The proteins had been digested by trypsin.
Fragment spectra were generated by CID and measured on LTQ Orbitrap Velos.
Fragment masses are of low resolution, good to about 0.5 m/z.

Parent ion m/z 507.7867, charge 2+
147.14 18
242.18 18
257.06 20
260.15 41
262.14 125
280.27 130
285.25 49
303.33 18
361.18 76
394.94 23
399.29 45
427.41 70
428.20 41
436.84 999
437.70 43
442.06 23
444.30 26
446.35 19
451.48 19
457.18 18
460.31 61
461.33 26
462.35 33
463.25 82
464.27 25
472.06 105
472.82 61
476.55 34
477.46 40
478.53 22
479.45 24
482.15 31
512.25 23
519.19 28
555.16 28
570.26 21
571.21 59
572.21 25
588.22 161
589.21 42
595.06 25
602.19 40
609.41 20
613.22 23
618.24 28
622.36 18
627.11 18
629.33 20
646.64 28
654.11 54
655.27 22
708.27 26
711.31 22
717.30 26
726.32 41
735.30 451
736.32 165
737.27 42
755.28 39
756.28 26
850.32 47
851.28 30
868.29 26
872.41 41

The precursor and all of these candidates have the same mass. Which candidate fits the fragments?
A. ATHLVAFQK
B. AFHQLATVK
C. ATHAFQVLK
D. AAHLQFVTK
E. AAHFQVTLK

E, sequence AAHFQVTLK.

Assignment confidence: 99%
Annotation: 147.14 [y1] | 260.15 [y2] | 361.18 [y3] | 460.31 [y4] | 588.22 [y5] | 735.30 [y6] | 872.41 [y7] | 436.84 [y7(2+)] | 472.06 [y8(2+)] | 280.27 [b3] | 555.16 [b5] | 755.28 [b7] | 868.29 [b8] | 570.26 [y5-H2O] | 717.30 [y6-H2O] | 463.25 [y8-H2O(2+)] | 262.14 [b3-H2O] | 850.32 [b8-H2O] | 461.33 [y4+i] | 589.21 [y5+i] | 736.32 [y6+i]